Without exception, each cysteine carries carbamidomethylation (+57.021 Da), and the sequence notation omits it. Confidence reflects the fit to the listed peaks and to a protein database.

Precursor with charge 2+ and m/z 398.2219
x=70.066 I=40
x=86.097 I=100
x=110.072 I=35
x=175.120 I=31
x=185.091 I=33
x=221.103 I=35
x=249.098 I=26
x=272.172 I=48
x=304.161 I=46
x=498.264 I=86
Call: SPLPEPR
Probability: 99%
Mods: none
Chemical formula: C35H58N10O11
Mass error: +0.7 ppm
Intensity explained: 70%
Peak annotations: 175.120: y1; 272.172: y2; 498.264: y4; 185.091: b2; 70.066: immonium P; 86.097: immonium L/I

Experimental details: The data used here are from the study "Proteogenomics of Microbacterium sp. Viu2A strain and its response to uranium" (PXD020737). Organism of origin: Microbacterium sp. The proteins had been digested by trypsin. Data acquired on Q Exactive HF.